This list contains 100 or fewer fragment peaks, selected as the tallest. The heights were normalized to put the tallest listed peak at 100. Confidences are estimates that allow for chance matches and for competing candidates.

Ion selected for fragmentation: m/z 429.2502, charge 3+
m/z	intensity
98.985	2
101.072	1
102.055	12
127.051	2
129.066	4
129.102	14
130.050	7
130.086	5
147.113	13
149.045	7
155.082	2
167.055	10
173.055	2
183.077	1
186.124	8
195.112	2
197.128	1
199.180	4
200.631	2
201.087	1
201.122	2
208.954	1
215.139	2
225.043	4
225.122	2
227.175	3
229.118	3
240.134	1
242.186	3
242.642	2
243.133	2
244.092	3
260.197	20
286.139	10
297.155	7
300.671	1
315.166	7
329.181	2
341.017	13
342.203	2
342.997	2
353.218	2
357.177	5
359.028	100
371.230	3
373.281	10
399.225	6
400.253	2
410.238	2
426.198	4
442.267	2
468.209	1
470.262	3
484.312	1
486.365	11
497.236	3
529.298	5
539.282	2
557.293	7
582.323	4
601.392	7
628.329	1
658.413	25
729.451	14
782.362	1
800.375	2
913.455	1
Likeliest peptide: GKELEAGDLILK
Estimated confidence: near certain
Modified residues: none
Chemical formula: C57H100N14O19
Calculated monoisotopic mass: 1284.7289 Da
Intensity explained: 50%
Bonds covered: 9 of 11
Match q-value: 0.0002
From protein: Carboxyl-terminal processing protease (SAMN05444388_101511, A0A1M5GQG6)
Precursor neutral mass: 1284.729 Da
Marked peaks:
102.055 imm. E
129.102 y1-18
130.086 y1-17
147.113 y1
186.124 b2
242.186 y2-18
244.092 int AGD
260.197 y2
286.139 int GDL
297.155 b3-18
315.166 b3
342.203 int DLI
353.218 int KEL-18
357.177 int AGDL
371.230 int KEL
373.281 y3
399.225 int GDLI
410.238 b4-18
486.365 y4
529.298 a5
539.282 b5-18
557.293 b5
601.392 y5
628.329 b6
658.413 y6
729.451 y7
782.362 b8-18
800.375 b8
913.455 b9

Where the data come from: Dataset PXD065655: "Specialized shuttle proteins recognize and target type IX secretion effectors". This sample is of Flavobacterium johnsoniae origin. Experimental condition: strain: CJ1827 (streptomycin-resistant derivative of ATCC 17061); material: cell lysate; medium: Casitone Yeast Extract (CYE); extract: anti-GFP co-immunoprecipitation after DSSO cross-linking. Peptides were produced with trypsin as the protease. The instrument in this experiment was Q Exactive Plus. Fragments with a clear isotope pattern were recalculated as singly charged ions.